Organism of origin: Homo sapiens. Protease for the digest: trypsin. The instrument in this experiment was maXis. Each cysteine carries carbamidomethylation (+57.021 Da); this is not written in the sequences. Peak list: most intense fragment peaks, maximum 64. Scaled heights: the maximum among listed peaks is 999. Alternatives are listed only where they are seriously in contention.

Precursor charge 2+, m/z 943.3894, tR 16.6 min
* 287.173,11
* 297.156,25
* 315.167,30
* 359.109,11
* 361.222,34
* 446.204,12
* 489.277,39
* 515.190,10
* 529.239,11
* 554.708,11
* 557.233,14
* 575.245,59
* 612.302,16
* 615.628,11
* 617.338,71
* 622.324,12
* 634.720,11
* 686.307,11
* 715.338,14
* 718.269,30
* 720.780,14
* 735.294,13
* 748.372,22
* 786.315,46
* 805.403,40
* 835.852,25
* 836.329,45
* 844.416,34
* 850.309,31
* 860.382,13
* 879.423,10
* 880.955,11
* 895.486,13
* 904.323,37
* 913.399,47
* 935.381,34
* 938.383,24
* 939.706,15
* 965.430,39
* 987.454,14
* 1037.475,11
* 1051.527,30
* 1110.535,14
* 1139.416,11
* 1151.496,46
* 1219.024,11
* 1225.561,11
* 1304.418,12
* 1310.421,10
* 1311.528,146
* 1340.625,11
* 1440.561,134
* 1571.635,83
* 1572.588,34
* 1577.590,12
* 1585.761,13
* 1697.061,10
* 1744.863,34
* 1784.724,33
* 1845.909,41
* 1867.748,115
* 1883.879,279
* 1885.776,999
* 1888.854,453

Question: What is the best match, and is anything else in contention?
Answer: NTVMECDACGMQQSVR
Confidence: secure, 99%

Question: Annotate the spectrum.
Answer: 1885.776 -> prec; 1311.528 -> y11; 1440.561 -> y12; 1571.635 -> y13; 617.338 -> y5; 575.245 -> b5; 1151.496 -> y10; 786.315 -> y13++; 805.403 -> y7; 489.277 -> y4; 965.430 -> y8; 904.323 -> b8-NH3; 361.222 -> y3; 850.309 -> b7; 315.167 -> b3; 835.852 -> y14++; 297.156 -> b3-H2O; 748.372 -> y6; 557.233 -> b5-H2O; 720.780 -> y12++; 735.294 -> b6; 446.204 -> b4; 287.173 -> a3

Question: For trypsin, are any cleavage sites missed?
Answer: Count: 0.

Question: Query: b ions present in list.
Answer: b3, b4, b5, b6 and b7.